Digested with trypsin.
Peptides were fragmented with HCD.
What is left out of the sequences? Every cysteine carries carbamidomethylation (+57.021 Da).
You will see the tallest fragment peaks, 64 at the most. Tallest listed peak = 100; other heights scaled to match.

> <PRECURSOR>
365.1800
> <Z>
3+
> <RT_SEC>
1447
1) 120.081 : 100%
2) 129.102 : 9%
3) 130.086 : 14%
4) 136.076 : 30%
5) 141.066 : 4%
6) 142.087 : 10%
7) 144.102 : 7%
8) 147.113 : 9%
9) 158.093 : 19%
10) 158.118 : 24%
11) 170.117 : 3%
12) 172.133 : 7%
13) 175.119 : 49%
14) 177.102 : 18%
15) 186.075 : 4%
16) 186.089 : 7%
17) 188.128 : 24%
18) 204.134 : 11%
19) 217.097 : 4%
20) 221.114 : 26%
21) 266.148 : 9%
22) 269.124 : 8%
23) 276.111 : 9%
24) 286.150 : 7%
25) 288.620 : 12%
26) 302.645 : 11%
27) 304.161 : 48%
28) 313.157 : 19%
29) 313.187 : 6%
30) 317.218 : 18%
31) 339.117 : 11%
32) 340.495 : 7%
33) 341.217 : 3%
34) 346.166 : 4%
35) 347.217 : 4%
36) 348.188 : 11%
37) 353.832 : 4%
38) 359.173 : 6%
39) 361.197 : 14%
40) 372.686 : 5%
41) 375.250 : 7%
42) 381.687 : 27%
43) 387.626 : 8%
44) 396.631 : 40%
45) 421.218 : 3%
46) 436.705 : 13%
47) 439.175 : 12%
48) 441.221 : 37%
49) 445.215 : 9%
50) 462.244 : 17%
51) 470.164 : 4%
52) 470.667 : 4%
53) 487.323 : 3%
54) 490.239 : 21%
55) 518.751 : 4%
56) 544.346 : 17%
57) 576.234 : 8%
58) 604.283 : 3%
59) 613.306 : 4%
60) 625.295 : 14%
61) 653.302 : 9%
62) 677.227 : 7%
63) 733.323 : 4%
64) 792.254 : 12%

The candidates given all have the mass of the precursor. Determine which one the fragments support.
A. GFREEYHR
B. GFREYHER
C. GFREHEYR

GFREYHER, candidate B.

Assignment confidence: highly likely
Assignments: {"120.081": "immonium F", "136.076": "immonium Y", "158.093": "y1-NH3+", "175.119": "y1+", "177.102": "a2+", "221.114": "y3++", "286.150": "y2-H2O+", "302.645": "y4++", "304.161": "y2+", "346.166": "y7+++", "359.173": "p-H2O+++", "361.197": "b3+", "436.705": "y6-NH3++", "441.221": "y3+", "445.215": "y6++", "462.244": "a4+", "490.239": "b4+", "518.751": "y7++", "604.283": "y4+", "653.302": "b5+", "733.323": "y5+"}